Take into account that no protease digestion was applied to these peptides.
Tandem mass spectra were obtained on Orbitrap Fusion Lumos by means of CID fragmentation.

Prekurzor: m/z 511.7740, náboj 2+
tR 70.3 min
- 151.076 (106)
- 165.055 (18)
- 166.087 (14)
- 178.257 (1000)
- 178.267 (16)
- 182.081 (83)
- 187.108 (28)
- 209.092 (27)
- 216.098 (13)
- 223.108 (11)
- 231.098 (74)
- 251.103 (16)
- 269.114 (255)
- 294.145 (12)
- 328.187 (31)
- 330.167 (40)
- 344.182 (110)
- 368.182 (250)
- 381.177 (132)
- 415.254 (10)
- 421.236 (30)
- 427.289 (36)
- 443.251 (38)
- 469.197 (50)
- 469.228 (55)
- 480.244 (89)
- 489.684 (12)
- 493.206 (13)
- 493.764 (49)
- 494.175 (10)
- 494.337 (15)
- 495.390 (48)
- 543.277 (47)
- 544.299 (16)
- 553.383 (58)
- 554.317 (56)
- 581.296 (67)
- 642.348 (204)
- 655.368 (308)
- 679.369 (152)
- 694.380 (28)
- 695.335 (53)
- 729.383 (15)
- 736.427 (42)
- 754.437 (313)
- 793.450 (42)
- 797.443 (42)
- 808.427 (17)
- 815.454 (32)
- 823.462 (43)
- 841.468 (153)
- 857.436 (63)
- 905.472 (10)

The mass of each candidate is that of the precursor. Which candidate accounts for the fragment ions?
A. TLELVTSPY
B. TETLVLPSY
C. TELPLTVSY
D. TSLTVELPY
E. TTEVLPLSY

C, which is TELPLTVSY. How many b and y ions does each candidate match? 4 for A, 6 for B, 11 for C, 2 for D and 5 for E.

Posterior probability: 0.99
Fragment assignments: b7 = 754.437; b6 = 655.368; y2 = 269.114; y3 = 368.182; b8 = 841.468; y6 = 679.369; b3 = 344.182; y1 = 182.081; b2 = 231.098; b5 = 554.317; y4 = 469.228; b8-H2O = 823.462; b7-H2O = 736.427; int(VS) = 187.108; y2-H2O = 251.103